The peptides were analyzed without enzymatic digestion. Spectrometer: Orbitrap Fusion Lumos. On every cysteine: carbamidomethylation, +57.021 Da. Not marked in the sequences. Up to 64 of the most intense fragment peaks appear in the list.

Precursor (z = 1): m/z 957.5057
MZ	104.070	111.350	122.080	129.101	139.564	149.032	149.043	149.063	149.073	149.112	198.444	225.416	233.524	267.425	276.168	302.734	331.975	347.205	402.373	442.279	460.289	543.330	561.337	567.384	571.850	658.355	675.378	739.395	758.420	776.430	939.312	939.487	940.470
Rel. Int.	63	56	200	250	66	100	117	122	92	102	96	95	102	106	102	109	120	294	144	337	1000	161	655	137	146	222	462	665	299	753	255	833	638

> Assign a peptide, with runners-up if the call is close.
FAKLTNTY (very high)

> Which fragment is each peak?
mz,ion
347.205,b3
442.279,b4-H2O
460.289,b4
543.330,b5-H2O
561.337,b5
658.355,b6-NH3
675.378,b6
739.395,y6
758.420,b7-H2O
776.430,b7
939.487,prec-H2O
940.470,prec-NH3

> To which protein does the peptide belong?
Eukaryotic translation initiation factor 6 (EIF6, P56537, Homo sapiens), residues 16 to 23.

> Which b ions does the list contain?
b3, b4, b5, b6 and b7.

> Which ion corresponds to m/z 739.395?
m/z 739.395, ion y6, the last 6 residues (KLTNTY), charge 1+.

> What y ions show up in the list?
y6.